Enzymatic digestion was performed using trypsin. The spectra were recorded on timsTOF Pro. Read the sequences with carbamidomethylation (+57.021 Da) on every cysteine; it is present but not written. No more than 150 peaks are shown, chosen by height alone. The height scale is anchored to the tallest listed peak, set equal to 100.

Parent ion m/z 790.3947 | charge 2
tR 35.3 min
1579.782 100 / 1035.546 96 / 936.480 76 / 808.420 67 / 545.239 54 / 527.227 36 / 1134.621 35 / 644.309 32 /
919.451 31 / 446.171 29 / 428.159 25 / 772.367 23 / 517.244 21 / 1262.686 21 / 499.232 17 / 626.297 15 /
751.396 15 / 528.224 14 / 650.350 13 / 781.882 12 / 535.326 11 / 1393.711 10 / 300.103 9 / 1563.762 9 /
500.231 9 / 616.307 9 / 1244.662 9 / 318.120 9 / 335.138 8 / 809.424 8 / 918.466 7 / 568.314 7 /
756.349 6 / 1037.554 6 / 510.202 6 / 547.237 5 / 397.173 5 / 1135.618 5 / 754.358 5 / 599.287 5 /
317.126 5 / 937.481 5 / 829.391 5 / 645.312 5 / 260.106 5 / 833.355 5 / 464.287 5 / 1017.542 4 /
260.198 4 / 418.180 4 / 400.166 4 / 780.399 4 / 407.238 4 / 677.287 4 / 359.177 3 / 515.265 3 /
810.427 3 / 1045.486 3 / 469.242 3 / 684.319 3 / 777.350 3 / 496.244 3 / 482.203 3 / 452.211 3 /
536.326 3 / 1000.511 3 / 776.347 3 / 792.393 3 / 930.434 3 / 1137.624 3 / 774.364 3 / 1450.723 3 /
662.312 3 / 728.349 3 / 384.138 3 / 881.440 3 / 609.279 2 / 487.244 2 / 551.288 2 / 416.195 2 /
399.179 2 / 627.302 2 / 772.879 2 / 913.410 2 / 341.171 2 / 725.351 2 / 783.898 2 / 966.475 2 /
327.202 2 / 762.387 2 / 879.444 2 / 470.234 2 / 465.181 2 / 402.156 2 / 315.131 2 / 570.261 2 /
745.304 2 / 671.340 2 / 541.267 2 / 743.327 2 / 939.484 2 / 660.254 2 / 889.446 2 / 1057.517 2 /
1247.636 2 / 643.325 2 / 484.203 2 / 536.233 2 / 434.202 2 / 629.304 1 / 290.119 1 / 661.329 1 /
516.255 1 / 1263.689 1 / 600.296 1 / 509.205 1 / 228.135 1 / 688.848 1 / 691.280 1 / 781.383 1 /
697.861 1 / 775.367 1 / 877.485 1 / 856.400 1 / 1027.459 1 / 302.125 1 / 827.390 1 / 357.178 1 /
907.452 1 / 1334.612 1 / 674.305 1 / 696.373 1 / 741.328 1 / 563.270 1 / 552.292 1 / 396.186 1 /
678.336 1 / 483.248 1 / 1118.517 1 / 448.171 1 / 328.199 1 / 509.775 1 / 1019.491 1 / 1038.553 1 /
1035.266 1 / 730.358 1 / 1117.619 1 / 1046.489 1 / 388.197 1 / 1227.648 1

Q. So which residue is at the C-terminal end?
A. Lysine (K).

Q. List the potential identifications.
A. EGMQVVQGTDAGFIK
Reliability: 99%
Other possibilities: n/a

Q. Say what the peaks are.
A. prec 1579.782, y10 1035.546, y9 936.480, y8 808.420, b5 545.239, b5-H2O 527.227, y11 1134.621, b6 644.309, y9-NH3 919.451, b4 446.171, b4-H2O 428.159, b7 772.367, a5 517.244, y12 1262.686, b6-H2O 626.297, y7 751.396, y6 650.350, prec-NH3²⁺ 781.882, y5 535.326, y13 1393.711, b3-H2O 300.103, y12-H2O 1244.662, y8 13C 809.424, y9-H2O 918.466, y11 13C 1135.618, b7-H2O 754.358, internal GMQ 317.126, y9 13C 937.481, b8 829.391, b6 13C 645.312, internal MQ 260.106, y4 464.287, y10-H2O 1017.542, y2 260.198, internal MQV 359.177, y8 13C2 810.427, y5 13C 536.326, b9 930.434, y14 1450.723, internal GMQV 416.195, b6-H2O 13C 627.302, b9-NH3 913.410, internal QVV 327.202, a3 290.119, y12 13C 1263.689, internal QV 228.135, y13-NH3²⁺ 688.848, prec-H2O²⁺ 781.383, b10-H2O 1027.459

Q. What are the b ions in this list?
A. b4, b5, b6, b7, b8 and b9.

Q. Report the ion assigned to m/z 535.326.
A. The m/z 535.326 peak is y5, meaning the last 5 residues (AGFIK), charge 1+.